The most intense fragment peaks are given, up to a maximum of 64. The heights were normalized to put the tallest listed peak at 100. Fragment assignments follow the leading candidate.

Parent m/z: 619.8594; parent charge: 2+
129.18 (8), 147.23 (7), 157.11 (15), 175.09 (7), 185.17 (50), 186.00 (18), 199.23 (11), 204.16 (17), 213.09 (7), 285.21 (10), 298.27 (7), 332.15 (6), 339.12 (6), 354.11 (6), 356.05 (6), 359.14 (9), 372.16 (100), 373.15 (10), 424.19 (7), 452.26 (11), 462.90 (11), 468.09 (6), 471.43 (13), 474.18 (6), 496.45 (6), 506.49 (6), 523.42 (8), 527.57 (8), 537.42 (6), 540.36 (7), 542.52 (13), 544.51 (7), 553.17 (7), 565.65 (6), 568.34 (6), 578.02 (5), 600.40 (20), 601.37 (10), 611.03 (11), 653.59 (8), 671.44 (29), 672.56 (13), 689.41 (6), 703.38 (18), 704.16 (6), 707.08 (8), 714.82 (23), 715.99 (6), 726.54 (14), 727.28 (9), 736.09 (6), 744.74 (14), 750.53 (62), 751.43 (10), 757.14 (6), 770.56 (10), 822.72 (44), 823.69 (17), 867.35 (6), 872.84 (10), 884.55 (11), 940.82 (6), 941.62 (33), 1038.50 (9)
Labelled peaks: 147.23 [y(1) +K], 204.16 [y(2) +G], 372.16 [y(4) +PA], 542.52 [y(6) +AV], 671.44 [y(7) +E], 770.56 [y(8) +V], 884.55 [y(9) +N], 941.62 [y(10) +G], 185.17 [b(2) +LA], 298.27 [b(3) +L], 568.34 [b(6) +GNV], 129.18 [y(1)-18], 452.26 [b(5)-17], 750.53 [b(8)-18], 157.11 [a(2)], 540.36 [a(6)], 471.43 [y(5) or y(10)^2], 611.03 [p-18^2], 373.15 [y(4) M+1], 672.56 [y(7) M+1]
Best match: LALGNVEAVPAGK
Probability: 0.99
Competing matches: none
Molecular formula: C55H95N15O17; Calculated mass: 1237.7030 Da; Error: +1.0 ppm; Share of listed intensity explained: 50%; Backbone bonds with an ion: 9 of 12; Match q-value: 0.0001; From protein: Molybdate ABC transporter substrate-binding protein (modA, A0AAX3WEB8); Location: 144-156; Organism: Methylorubrum extorquens; Observed mass: 1237.704 Da; Order taken from the database: L1-A2, A8-V9, P10-A11

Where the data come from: Biological source: Methylorubrum extorquens PA1. Sample details: strain: PA1; material: bacterial cells. The proteins were cleaved with trypsin. Instrument: Orbitrap Fusion; fragmentation: HCD. The fragment scans are low resolution (about ±0.5 m/z).